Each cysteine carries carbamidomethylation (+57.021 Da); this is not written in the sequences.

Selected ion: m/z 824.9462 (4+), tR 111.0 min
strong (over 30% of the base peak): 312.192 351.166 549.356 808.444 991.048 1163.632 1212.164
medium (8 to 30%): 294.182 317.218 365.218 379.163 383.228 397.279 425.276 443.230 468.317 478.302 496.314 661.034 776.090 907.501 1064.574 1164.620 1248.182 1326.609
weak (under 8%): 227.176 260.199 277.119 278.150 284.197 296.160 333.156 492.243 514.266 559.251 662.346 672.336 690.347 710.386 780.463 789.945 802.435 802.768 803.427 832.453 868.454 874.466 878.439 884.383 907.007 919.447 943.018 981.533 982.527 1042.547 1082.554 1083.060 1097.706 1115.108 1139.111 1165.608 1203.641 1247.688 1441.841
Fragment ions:
260.20: y2
317.22: y3
1097.71: y10
549.36: y10(2+)
1441.84: y14
789.95: y15(2+)
907.01: y17(2+)
991.05: y19(2+)
661.03: y19(3+)
1064.57: y20(2+)
1115.11: y21(2+)
1163.63: y22(2+)
776.09: y22(3+)
1212.16: y23(2+)
808.44: y23(3+)
1247.69: y24(2+)
907.50: y26(3+)
379.16: b4
690.35: b7
803.43: b8
874.47: b9
982.53: y19-NH3(2+)
1203.64: y23-NH3(2+)
559.25: b6-H2O
672.34: b7-H2O
351.17: a4
227.18: internal II
278.15: internal PPT-H2O
284.20: internal LLG
294.18: internal PTI-H2O
296.16: internal PPT
312.19: internal PTI
425.28: internal PTII
443.23: internal PPTF
496.31: internal PTIIA
514.27: internal DLRE
1248.18: y24(2+)+i
Shortlist:
#1 ASGYPTIIAPPTFPASFHSAADLRELLGVGIK | strong
Chemical formula: C153H238N38O43
Mass error: -1.5 ppm
Matched intensity: 77%
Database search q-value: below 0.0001
Protein: MaoC domain protein (MXAN_4673, Q1D3D4)
Protein positions: 45-76
Organism: Myxococcus xanthus
Precursor neutral mass: 3295.756 Da

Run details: The sample material stems from Myxococcus xanthus DK 1622. Sample conditions: strain: DK1622 derivative. Proteins were proteolysed with trypsin. Run on Q Exactive.